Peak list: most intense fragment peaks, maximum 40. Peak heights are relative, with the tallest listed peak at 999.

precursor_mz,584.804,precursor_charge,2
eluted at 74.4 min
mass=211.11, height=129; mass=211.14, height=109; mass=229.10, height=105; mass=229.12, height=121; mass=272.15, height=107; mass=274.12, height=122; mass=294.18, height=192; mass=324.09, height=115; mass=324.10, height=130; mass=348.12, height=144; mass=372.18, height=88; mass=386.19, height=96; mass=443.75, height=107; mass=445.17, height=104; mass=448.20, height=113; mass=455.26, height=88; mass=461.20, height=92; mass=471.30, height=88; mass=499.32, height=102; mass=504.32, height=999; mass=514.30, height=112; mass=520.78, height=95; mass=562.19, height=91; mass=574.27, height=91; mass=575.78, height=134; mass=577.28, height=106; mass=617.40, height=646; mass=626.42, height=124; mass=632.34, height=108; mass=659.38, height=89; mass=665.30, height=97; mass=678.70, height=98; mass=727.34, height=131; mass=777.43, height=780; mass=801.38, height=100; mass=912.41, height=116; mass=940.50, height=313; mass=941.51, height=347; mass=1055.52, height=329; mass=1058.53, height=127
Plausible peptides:
1. LDYC(+57.02)LPLFK, 0.99
Mods: carbamidomethylation on C4
Monoisotopic mass: 1167.5998 Da
Cleavages seen: 6 of 8
Precursor neutral mass: 1167.593 Da
Fragment annotation: 294.18 (y2), 504.32 (y4), 617.40 (y5), 777.43 (y6), 940.50 (y7), 1055.52 (y8), 229.12 (b2), 665.30 (b5), 211.11 (b2-H2O), 324.10 (int(YC(+57.02))), 471.30 (int(LPLF)), 941.51 (y7 isotope)

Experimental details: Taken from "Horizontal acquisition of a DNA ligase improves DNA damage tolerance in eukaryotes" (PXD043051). The origin of the sample is Adineta vaga. Experimental condition: material: whole animal soluble protein extract. Cleaved with trypsin. Analysis was carried out on timsTOF Pro.